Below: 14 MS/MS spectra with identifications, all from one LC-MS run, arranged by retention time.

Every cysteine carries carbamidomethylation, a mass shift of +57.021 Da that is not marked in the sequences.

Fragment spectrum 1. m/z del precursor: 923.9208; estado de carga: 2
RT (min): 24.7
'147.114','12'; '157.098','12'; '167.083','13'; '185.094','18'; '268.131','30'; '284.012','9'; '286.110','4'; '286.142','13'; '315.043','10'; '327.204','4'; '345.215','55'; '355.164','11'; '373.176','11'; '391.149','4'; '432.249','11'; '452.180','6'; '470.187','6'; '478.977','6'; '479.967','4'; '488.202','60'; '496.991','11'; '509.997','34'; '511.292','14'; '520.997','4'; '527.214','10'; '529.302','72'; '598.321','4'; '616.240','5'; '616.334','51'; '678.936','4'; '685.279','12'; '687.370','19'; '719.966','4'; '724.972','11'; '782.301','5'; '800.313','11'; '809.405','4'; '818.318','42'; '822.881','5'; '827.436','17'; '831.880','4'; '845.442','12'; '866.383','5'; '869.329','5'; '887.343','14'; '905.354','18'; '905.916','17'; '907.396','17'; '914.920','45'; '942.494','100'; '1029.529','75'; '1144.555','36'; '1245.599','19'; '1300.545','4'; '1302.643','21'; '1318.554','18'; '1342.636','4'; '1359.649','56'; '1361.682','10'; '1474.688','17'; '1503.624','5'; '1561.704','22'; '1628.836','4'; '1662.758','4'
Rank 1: PSTSDGGTDSPGTASPSPTK
Confidence in the match: very high, 99%
Other possibilities: n/a
Mass error: +2.3 ppm
Fragment matches: y1 +K at 147.11, y3 +PT at 345.22, y4 +S at 432.25, y5 +P at 529.30, y6 +S at 616.33, y7 +A at 687.37, y9 +GT at 845.44, y10 +P at 942.49, y11 +S at 1029.53, y12 +D at 1144.56, y13 +T at 1245.60, y15 +GG at 1359.65, y16 +D at 1474.69, y17 +S at 1561.70, y18 +T at 1662.76, y18++ at 831.88, b2 +PS at 185.09, b3 +T at 286.14, b4 +S at 373.18, b5 +D at 488.20, b9 at 818.32, b10 +S at 905.35, b15 at 1318.55, y3-H2O at 327.20, y5-H2O at 511.29, y6-H2O at 598.32, y9-H2O at 827.44, y18-H2O++ at 822.88, b2-H2O at 167.08, b3-H2O at 268.13, b4-H2O at 355.16, b5-H2O at 470.19, b6-H2O at 527.21, b8-H2O at 685.28, b9-H2O at 800.31, b10-H2O at 887.34, b15-H2O at 1300.55, a2 at 157.10, parent-H2O++ at 914.92, internal STSD at 391.15

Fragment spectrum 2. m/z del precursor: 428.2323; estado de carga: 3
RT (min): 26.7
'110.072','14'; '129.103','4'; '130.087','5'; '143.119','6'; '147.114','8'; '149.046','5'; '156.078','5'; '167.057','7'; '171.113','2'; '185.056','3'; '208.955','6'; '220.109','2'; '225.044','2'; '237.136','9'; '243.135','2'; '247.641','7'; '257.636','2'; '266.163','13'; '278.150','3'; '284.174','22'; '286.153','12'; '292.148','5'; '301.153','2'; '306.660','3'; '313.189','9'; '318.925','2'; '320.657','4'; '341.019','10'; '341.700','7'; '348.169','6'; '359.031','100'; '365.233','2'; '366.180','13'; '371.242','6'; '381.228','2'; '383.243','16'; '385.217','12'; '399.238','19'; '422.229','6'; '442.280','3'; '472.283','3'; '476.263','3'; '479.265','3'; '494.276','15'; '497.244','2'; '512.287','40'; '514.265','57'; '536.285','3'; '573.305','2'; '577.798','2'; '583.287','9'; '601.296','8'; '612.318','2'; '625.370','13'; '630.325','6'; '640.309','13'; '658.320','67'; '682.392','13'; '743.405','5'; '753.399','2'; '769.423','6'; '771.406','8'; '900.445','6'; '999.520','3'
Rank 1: RELDSGLEVHK
Confidence in the match: very high, 99%
Other possibilities: n/a
Mass error: +5.7 ppm
Fragment matches: y1 +K at 147.11, y2 +H at 284.17, y3 +V at 383.24, y4 +E at 512.29, y5 +L at 625.37, y5++ at 313.19, y6 +G at 682.39, y6++ at 341.70, y7 +S at 769.42, y7++ at 385.22, b2 +RE at 286.15, b3 +L at 399.24, b4 +D at 514.27, b4++ at 257.64, b5 +S at 601.30, b5++ at 301.15, b6 +G at 658.32, b7 +L at 771.41, b8 +E at 900.45, b9 +V at 999.52, y1-H2O at 129.10, y1-NH3 at 130.09, y2-H2O at 266.16, y3-H2O at 365.23, y4-H2O at 494.28, y4-H2O++ at 247.64, b3-H2O at 381.23, b5-H2O at 583.29, b5-H2O++ at 292.15, b6-H2O at 640.31, b6-H2O++ at 320.66, b7-H2O at 753.40, a3 at 371.24, a5 at 573.31, a6 at 630.33, a7 at 743.41, parent-H2O+++ at 422.23, internal GL-CO at 143.12, internal GL at 171.11, internal VH at 237.14, internal EL at 243.14, internal EVH-H2O at 348.17, internal EVH at 366.18, internal LEVH at 479.27, H immonium at 110.07

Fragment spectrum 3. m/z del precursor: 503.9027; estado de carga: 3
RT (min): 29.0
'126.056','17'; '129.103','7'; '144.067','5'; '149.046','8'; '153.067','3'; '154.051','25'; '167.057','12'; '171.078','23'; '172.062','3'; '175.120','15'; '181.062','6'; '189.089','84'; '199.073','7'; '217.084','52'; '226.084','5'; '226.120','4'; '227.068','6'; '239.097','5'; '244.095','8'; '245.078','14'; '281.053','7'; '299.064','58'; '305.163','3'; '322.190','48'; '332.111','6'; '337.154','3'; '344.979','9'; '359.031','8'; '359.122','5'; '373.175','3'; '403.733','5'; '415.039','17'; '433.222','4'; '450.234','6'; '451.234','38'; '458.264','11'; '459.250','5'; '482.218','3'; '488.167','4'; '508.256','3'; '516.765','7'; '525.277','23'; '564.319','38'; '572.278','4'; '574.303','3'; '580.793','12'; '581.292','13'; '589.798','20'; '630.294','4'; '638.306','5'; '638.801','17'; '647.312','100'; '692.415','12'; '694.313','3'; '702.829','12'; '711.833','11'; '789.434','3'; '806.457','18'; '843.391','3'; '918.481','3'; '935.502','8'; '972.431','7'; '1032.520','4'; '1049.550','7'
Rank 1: SEDENENKIEFR
Confidence in the match: very high, 99%
Other possibilities: n/a
Mass error: +7.9 ppm
Fragment matches: y1 +R at 175.12, y2 +F at 322.19, y3 +E at 451.23, y3++ at 226.12, y4 +I at 564.32, y5 +K at 692.42, y6 +N at 806.46, y6++ at 403.73, y7 +E at 935.50, y8 +N at 1049.55, y8++ at 525.28, y9++ +E at 589.80, y10++ +D at 647.31, y11++ +E at 711.83, b2 +SE at 217.08, b3 +D at 332.11, y2-NH3 at 305.16, y3-H2O at 433.22, y6-NH3 at 789.43, y7-NH3 at 918.48, y7-H2O++ at 459.25, y8-NH3 at 1032.52, y8-NH3++ at 516.77, y9-H2O++ at 580.79, y10-H2O++ at 638.31, y10-NH3++ at 638.80, y11-H2O++ at 702.83, b2-H2O at 199.07, a2 at 189.09, internal EN-H2O at 226.08, internal ED-H2O at 227.07, internal EN at 244.10, internal ED at 245.08, internal DEN at 359.12, internal EDEN at 488.17, y9-H2O++ isotope at 581.29

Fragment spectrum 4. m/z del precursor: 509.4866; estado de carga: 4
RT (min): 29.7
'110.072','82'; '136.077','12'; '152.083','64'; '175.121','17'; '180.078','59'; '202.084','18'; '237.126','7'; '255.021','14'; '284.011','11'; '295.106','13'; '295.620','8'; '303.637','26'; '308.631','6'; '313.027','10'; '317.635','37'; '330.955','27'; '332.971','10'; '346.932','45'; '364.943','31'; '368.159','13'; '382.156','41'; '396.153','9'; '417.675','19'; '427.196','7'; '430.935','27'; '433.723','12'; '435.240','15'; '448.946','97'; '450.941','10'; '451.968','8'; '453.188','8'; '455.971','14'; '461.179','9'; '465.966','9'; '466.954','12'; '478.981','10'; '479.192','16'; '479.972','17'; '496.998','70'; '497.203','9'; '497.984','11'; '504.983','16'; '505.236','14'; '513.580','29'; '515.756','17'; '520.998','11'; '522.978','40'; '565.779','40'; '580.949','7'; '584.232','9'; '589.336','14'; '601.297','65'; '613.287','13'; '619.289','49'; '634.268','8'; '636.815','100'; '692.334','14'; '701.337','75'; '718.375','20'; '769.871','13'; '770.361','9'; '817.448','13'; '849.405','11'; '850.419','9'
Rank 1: (ac)-HDTTHEAATYGSMRPYR
Confidence in the match: very high, 99%
Other possibilities: n/a
Mass error: +7.8 ppm
Fragment matches: y1 +R at 175.12, y3 +PY at 435.24, y7++ at 433.72, y9++ +TY at 565.78, y10++ +A at 601.30, y11++ +A at 636.82, y12++ +E at 701.34, y13++ +H at 769.87, y13+++ at 513.58, y15+++ +TT at 580.95, y16+++ +D at 619.29, b1 +(ac)-H at 180.08, b2 +D at 295.11, b3 +T at 396.15, b4 +T at 497.20, b5 +H at 634.27, b5++ at 317.64, b6++ +E at 382.16, b7++ +A at 417.68, y7-NH3 at 849.41, y12-H2O++ at 692.33, b4-H2O at 479.19, b5-H2O++ at 308.63, a1 at 152.08, a3 at 368.16, parent-H2O++++ at 504.98, H immonium at 110.07, Y immonium at 136.08, parent-H2O++++ isotope at 505.24

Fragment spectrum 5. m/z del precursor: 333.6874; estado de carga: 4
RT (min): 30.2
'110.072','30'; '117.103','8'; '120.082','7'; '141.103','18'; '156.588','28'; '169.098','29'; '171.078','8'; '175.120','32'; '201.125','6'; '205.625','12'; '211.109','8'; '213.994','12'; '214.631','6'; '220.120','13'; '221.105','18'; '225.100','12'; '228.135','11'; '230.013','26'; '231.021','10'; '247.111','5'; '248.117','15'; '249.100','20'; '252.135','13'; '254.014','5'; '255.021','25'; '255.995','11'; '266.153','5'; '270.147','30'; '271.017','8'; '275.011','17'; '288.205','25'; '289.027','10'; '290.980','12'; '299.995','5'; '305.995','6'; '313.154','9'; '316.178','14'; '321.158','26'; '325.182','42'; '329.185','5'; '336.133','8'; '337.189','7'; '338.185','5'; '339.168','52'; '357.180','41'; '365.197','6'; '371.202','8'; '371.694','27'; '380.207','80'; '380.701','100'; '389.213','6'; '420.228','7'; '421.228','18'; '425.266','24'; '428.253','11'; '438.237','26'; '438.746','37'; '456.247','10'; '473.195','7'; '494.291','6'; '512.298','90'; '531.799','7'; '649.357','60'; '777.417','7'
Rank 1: PATSVVQHSHLR
Confidence in the match: very high, 99%
Other possibilities: n/a
Mass error: +7.4 ppm
Fragment matches: y1 +R at 175.12, y2 +L at 288.21, y3 +H at 425.27, y4 +S at 512.30, y5 +H at 649.36, y5++ at 325.18, y6 +Q at 777.42, y6++ at 389.21, y7++ +V at 438.75, y9++ +SV at 531.80, b2 +PA at 169.10, b3 +T at 270.15, b4 +S at 357.18, b5 +V at 456.25, y4-H2O at 494.29, y5-H2O++ at 316.18, y6-H2O++ at 380.21, y6-NH3++ at 380.70, b3-H2O at 252.14, b4-H2O at 339.17, b5-H2O at 438.24, a2 at 141.10, a5 at 428.25, parent-H2O++++ at 329.19, internal HS at 225.10, internal VQ at 228.14, internal SHL at 338.19, internal VQH at 365.20, H immonium at 110.07

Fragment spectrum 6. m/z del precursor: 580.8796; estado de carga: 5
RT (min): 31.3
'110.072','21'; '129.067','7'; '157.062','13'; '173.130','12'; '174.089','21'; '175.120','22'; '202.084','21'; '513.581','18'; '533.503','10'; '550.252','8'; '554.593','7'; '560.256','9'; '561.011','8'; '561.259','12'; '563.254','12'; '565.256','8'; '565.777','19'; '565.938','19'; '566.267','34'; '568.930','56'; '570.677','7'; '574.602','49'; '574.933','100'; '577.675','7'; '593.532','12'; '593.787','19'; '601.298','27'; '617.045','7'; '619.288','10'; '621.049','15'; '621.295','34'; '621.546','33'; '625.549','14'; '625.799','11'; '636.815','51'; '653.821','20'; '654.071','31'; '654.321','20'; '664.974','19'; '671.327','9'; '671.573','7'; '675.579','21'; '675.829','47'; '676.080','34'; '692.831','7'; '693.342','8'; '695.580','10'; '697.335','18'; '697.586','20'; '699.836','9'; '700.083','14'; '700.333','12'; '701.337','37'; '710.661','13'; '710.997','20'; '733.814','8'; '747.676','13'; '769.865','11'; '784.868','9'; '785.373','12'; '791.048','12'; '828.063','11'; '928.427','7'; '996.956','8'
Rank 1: NSSLQLQHHDTTHEAATYGSMRPYR
Confidence in the match: high, 90%
Other possibilities: n/a
Mass error: +6.8 ppm
Fragment matches: y1 +R at 175.12, y9++ at 565.78, y10++ +A at 601.30, y11++ +A at 636.82, y12++ +E at 701.34, y13++ +H at 769.87, y13+++ at 513.58, y16++ +DTT at 928.43, y16+++ at 619.29, y17++ +H at 996.96, y17+++ at 664.97, y18+++ +H at 710.66, y20+++ +LQ at 791.05, b2 +NS at 202.08, y12-NH3++ at 692.83, a2 at 174.09, H immonium at 110.07, y18+++ isotope at 711.00

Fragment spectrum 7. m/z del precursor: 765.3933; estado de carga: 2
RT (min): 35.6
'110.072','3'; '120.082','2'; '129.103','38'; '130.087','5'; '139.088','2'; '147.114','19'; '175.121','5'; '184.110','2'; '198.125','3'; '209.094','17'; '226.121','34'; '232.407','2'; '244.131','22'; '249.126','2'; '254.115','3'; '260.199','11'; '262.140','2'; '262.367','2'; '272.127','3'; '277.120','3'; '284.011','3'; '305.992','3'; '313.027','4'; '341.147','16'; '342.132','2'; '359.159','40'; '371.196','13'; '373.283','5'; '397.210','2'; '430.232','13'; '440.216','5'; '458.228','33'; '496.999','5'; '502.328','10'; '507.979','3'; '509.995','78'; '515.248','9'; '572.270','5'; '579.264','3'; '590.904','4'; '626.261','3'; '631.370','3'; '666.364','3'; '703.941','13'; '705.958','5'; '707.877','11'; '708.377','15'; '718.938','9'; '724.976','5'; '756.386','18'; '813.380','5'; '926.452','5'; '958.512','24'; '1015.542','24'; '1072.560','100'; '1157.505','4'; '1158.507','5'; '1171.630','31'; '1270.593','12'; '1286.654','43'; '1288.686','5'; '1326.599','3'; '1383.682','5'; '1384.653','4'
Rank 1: DKDVGGPTEEELLK
Confidence in the match: very high, 99%
Other possibilities: n/a
Mass error: +6.5 ppm
Fragment matches: y1 +K at 147.11, y2 +L at 260.20, y3 +L at 373.28, y4 +E at 502.33, y5 +E at 631.37, y8 +PTE at 958.51, y9 +G at 1015.54, y10 +G at 1072.56, y11 +V at 1171.63, y12 +D at 1286.65, y13++ +K at 707.88, b2 +DK at 244.13, b3 +D at 359.16, b4 +V at 458.23, b5 +G at 515.25, b6 +G at 572.27, b11 at 1157.51, b12 +L at 1270.59, b13 +L at 1383.68, y1-H2O at 129.10, y1-NH3 at 130.09, b2-H2O at 226.12, b3-H2O at 341.15, b3-NH3 at 342.13, b4-H2O at 440.22, a4 at 430.23, parent-H2O++ at 756.39, internal DVG at 272.13, y13++ isotope at 708.38, b11 isotope at 1158.51

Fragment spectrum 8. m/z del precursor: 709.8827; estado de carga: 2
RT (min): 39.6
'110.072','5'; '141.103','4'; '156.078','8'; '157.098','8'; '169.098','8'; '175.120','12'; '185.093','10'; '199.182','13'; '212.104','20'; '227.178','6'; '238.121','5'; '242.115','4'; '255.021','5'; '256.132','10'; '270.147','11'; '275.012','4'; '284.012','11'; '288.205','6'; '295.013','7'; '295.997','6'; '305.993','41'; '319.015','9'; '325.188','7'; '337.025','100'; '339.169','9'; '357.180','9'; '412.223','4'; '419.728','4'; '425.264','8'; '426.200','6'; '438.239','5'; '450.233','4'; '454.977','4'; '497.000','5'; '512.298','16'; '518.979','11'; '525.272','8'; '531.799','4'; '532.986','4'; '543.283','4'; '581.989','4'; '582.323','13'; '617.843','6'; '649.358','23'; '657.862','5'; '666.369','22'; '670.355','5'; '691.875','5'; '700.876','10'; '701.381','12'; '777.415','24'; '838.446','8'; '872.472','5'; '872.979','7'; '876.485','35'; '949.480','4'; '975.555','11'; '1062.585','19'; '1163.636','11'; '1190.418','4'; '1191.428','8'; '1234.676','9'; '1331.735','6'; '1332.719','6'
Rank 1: SPATSVVQHSHLR
Confidence in the match: very high, 99%
Other possibilities: n/a
Mass error: +5.8 ppm
Fragment matches: y1 +R at 175.12, y2 +L at 288.21, y3 +H at 425.26, y4 +S at 512.30, y5 +H at 649.36, y6 +Q at 777.42, y7 +V at 876.49, y8 +V at 975.56, y9 +S at 1062.59, y9++ at 531.80, y10 +T at 1163.64, y10++ at 582.32, y11 +A at 1234.68, y11++ at 617.84, y12 +P at 1331.74, y12++ at 666.37, b2 +SP at 185.09, b3 +A at 256.13, b4 +T at 357.18, b6 +SV at 543.28, b3-H2O at 238.12, b4-H2O at 339.17, b5-H2O at 426.20, b6-H2O at 525.27, a2 at 157.10, parent-H2O++ at 700.88, internal PA-CO at 141.10, internal PA at 169.10, internal PAT at 270.15, H immonium at 110.07, parent-H2O++ isotope at 701.38

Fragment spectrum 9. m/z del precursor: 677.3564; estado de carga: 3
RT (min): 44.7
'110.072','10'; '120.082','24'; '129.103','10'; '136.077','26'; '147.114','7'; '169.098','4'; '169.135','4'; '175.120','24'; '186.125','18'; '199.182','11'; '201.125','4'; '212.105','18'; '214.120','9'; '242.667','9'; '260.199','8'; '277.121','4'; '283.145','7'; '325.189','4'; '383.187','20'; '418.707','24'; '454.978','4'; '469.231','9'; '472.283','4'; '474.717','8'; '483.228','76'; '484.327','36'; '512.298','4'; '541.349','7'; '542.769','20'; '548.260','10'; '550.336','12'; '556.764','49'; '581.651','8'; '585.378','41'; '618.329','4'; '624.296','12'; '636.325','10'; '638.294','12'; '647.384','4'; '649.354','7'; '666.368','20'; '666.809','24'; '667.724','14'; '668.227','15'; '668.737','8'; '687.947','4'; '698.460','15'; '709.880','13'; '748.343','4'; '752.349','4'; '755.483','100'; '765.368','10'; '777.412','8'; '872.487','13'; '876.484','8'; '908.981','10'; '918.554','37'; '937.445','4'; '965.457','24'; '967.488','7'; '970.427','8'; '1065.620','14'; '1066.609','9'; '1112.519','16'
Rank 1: (ac)-GSSLLHEAQFYGLTPLVR
Confidence in the match: high, 90%
Other possibilities: n/a
Mass error: -7.8 ppm
Fragment matches: y1 +R at 175.12, y4 +PLV at 484.33, y4++ at 242.67, y5 +T at 585.38, y6 +L at 698.46, y7 +G at 755.48, y8 +Y at 918.55, y9 +F at 1065.62, b9 at 965.46, b9++ at 483.23, b10 +F at 1112.52, b10++ at 556.76, b11++ +Y at 638.29, b12++ +G at 666.81, b9-NH3++ at 474.72, b10-NH3++ at 548.26, b14-NH3++ at 765.37, internal SL at 201.13, H immonium at 110.07, F immonium at 120.08, Y immonium at 136.08

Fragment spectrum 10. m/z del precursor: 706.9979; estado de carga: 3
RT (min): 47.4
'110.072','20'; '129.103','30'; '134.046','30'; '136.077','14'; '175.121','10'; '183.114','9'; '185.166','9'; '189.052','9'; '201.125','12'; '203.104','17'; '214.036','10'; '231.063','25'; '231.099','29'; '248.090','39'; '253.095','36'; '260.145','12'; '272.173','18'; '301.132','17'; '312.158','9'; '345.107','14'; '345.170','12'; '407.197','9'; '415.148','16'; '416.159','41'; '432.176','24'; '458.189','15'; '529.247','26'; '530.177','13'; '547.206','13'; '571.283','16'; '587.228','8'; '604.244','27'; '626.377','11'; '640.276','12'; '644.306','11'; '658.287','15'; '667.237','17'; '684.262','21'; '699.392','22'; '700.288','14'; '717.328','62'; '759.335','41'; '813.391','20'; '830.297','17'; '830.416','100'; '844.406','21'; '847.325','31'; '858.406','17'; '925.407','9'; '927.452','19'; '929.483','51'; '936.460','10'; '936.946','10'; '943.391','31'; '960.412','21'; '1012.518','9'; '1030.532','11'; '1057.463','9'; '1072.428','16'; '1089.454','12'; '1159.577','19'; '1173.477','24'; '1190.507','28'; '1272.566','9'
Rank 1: MKDNDLLVTELYHDPSND
Confidence in the match: very high, 99%
Other possibilities: n/a
Mass error: +6.8 ppm
Fragment matches: y1 +D at 134.05, y2 +N at 248.09, y4 +PS at 432.18, y5 +D at 547.21, y6 +H at 684.26, y7 +Y at 847.33, y8 +L at 960.41, y9 +E at 1089.45, y10 +T at 1190.51, b2 +MK at 260.15, b5 +DND at 604.24, b6 +L at 717.33, b7 +L at 830.42, b8 +V at 929.48, b9 +T at 1030.53, b10 +E at 1159.58, b14++ at 844.41, b16++ +PS at 936.46, y2-NH3 at 231.06, y4-NH3 at 415.15, y5-NH3 at 530.18, y6-NH3 at 667.24, y7-NH3 at 830.30, y8-NH3 at 943.39, y9-NH3 at 1072.43, y10-NH3 at 1173.48, b7-NH3 at 813.39, b7-NH3++ at 407.20, b9-H2O at 1012.52, b10-H2O++ at 571.28, b16-H2O++ at 927.45, internal VT-H2O at 183.11, internal VT at 201.13, internal TE-CO at 203.10, internal TE at 231.10, internal HD at 253.10, internal YH at 301.13, internal DND at 345.11, internal YHD at 416.16, internal DNDL at 458.19, internal LYHD at 529.25, H immonium at 110.07, Y immonium at 136.08

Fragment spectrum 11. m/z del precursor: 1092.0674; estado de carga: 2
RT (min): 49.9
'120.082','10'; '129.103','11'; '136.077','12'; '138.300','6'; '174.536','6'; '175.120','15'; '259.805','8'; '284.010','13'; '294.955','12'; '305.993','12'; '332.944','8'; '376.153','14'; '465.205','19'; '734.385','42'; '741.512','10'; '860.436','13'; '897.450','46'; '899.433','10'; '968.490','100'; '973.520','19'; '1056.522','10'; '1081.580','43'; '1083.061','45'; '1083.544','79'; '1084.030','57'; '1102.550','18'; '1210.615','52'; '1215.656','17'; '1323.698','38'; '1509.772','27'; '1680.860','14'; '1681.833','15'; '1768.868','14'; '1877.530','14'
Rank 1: KTSVSGNWIEIAYGTSSGAVR
Confidence in the match: high, 90%
Other possibilities: n/a
Mass error: +8.4 ppm
Fragment matches: y1 +R at 175.12, y8 at 734.39, y9 +Y at 897.45, y10 +A at 968.49, y11 +I at 1081.58, y12 +E at 1210.62, y13 +I at 1323.70, y14 +W at 1509.77, y16 +GN at 1680.86, b8 at 860.44, b9 +I at 973.52, b10 +E at 1102.55, b11 +I at 1215.66, parent-H2O++ at 1083.06, parent-NH3++ at 1083.54, Y immonium at 136.08

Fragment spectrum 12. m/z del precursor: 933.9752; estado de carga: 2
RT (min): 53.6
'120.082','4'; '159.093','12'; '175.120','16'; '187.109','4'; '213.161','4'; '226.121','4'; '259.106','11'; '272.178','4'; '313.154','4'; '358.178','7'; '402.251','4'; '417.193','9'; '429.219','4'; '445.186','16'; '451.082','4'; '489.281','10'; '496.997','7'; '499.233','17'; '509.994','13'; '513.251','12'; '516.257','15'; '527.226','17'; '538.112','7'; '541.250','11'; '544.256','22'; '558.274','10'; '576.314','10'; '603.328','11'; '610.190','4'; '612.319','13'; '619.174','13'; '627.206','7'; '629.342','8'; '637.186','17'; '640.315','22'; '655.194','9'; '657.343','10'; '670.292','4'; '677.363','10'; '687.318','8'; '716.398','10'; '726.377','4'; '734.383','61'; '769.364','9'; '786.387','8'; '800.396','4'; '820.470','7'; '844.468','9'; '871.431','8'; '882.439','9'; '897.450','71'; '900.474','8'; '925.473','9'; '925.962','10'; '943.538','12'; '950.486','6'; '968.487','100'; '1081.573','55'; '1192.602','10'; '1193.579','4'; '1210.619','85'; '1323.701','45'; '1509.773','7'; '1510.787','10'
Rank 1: VSGNWIEIAYGTSSGAVR
Confidence in the match: very high, 99%
Other possibilities: n/a
Mass error: +4.6 ppm
Fragment matches: y1 +R at 175.12, y4 +GAV at 402.25, y5 +S at 489.28, y6 +S at 576.31, y7 +T at 677.36, y8 +G at 734.38, y9 +Y at 897.45, y10 +A at 968.49, y11 +I at 1081.57, y12 +E at 1210.62, y13 +I at 1323.70, y14 +W at 1509.77, b2 +VS at 187.11, b4 +GN at 358.18, b5 +W at 544.26, b6 +I at 657.34, b7 +E at 786.39, y10-H2O at 950.49, y12-H2O at 1192.60, y12-NH3 at 1193.58, b3-H2O at 226.12, b5-NH3 at 527.23, b6-NH3 at 640.32, b7-NH3 at 769.36, b8-NH3 at 882.44, a5 at 516.26, a6 at 629.34, parent-NH3++ at 925.47, internal SGN at 259.11, internal WIE at 429.22, internal SGNW at 445.19, W immonium at 159.09, y14 isotope at 1510.79

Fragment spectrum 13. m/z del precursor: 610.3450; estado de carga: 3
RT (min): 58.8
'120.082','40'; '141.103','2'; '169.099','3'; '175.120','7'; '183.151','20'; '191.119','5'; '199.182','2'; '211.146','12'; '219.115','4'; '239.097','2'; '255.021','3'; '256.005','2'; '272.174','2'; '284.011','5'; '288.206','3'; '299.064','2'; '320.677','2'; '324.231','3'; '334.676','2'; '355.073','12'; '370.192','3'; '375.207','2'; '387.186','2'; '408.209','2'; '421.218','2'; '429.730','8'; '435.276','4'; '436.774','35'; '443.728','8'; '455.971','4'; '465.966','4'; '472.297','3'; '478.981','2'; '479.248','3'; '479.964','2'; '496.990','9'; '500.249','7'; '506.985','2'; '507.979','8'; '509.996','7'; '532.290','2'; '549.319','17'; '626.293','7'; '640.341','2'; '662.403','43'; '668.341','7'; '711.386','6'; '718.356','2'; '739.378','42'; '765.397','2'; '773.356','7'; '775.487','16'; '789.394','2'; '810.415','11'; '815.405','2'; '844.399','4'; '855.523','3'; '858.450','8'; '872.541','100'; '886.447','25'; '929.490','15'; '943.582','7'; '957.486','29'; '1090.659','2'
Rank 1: IDRDPAAFAPILNFLR
Confidence in the match: very high, 99%
Other possibilities: n/a
Mass error: +7.4 ppm
Fragment matches: y1 +R at 175.12, y2 +L at 288.21, y3 +F at 435.28, y4 +N at 549.32, y5 +L at 662.40, y6 +I at 775.49, y7 +P at 872.54, y7++ at 436.77, y8 +A at 943.58, y8++ at 472.30, y9 +F at 1090.66, b4 at 500.25, b6 +PA at 668.34, b6++ at 334.68, b7 +A at 739.38, b7++ at 370.19, b8 +F at 886.45, b8++ at 443.73, b9 +A at 957.49, b9++ at 479.25, y4-NH3 at 532.29, y7-NH3 at 855.52, a7 at 711.39, a8 at 858.45, a9 at 929.49, internal PA-CO at 141.10, internal PA at 169.10, internal PI-CO at 183.15, internal AF-CO at 191.12, internal PI at 211.15, internal AF at 219.12, internal PIL at 324.23, internal LNF at 375.21, F immonium at 120.08

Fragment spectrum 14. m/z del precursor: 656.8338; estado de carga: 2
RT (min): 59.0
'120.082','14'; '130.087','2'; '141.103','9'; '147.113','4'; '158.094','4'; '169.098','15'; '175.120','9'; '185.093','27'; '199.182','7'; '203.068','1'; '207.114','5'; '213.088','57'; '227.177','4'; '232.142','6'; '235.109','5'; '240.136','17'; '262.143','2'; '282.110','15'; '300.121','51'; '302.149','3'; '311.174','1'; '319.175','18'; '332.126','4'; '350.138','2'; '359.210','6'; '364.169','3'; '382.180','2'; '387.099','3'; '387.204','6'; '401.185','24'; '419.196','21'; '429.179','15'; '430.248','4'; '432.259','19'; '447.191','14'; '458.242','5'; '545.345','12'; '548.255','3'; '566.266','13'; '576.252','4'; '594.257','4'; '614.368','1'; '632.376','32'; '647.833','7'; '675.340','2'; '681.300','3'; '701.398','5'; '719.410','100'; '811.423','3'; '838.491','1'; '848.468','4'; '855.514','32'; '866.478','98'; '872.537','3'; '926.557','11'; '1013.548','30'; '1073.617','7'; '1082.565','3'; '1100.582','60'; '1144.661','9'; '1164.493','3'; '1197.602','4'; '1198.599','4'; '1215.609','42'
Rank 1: PDSFFSSLLSGR
Confidence in the match: very high, 99%
Other possibilities: n/a
Mass error: +5.4 ppm
Fragment matches: y1 +R at 175.12, y2 +G at 232.14, y3 +S at 319.18, y4 +L at 432.26, y5 +L at 545.35, y6 +S at 632.38, y7 +S at 719.41, y8 +F at 866.48, y9 +F at 1013.55, y10 +S at 1100.58, y11 +D at 1215.61, b2 +PD at 213.09, b3 +S at 300.12, b4 +F at 447.19, b5 +F at 594.26, y1-NH3 at 158.09, y3-NH3 at 302.15, y6-H2O at 614.37, y7-H2O at 701.40, y8-H2O at 848.47, y10-H2O at 1082.57, y11-H2O at 1197.60, b3-H2O at 282.11, b4-H2O at 429.18, b5-H2O at 576.25, a2 at 185.09, a4 at 419.20, a5 at 566.27, parent-H2O++ at 647.83, internal LL-CO at 199.18, internal DS at 203.07, internal SF-CO at 207.11, internal LL at 227.18, internal SF at 235.11, internal DSF-H2O at 332.13, internal DSF at 350.14, internal SFF-H2O at 364.17, internal SFF at 382.18, F immonium at 120.08, y11-H2O isotope at 1198.60

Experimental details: Source species: Homo sapiens. Method used for fragmentation: HCD.